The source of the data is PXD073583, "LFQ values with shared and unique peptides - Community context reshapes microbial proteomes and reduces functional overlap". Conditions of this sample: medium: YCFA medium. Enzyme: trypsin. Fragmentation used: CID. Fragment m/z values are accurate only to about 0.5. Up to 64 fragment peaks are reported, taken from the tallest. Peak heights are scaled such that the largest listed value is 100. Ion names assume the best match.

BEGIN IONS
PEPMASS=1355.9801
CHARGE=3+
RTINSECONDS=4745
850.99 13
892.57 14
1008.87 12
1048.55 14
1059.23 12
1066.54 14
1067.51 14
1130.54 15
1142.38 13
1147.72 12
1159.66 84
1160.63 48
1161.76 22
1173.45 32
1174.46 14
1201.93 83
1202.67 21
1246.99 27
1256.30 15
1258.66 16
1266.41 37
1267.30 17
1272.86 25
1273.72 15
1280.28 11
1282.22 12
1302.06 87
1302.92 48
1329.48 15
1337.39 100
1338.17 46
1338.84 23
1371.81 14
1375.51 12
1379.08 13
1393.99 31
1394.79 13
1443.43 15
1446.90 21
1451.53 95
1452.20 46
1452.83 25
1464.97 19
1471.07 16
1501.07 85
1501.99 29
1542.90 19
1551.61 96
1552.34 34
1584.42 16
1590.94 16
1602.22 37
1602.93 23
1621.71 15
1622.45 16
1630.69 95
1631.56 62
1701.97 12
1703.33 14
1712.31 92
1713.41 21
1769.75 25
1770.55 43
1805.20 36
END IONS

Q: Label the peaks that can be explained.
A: 1008.87 = y18++; 1048.55 = b9-H2O; 1066.54 = b9; 1147.72 = b10-H2O; 1159.66 = y10; 1160.63 = y10 13C; 1173.45 = y21++; 1201.93 = y22++; 1266.41 = y23++; 1272.86 = y11; 1273.72 = y11 13C; 1302.06 = y24++; 1337.39 = y25++; 1371.81 = y12; 1393.99 = y26++; 1446.90 = b13-H2O; 1451.53 = y27++; 1464.97 = b13; 1471.07 = y13; 1501.07 = y28++; 1551.61 = y29++; 1602.22 = y30++; 1630.69 = y31++; 1712.31 = y32++; 1769.75 = y33++; 1805.20 = y34++

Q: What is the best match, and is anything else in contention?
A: FYFADYGTTVDLAAEGTEVTDVTEVVLPFSHNESTLK, 90%

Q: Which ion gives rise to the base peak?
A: The ion observed at m/z 1337.39 is y25++. It represents the last 25 residues (AAEGTEVTDVTEVVLPFSHNESTLK), charge 2+.

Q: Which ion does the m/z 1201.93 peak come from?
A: m/z 1201.93, ion y22++, the last 22 residues (GTEVTDVTEVVLPFSHNESTLK), charge 2+.

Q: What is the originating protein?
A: DUF3048 domain-containing protein (SAMN02745229_01244, A0A1M5X2G3, Butyrivibrio fibrisolvens), residues 234 to 270.

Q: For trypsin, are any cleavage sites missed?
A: None were missed.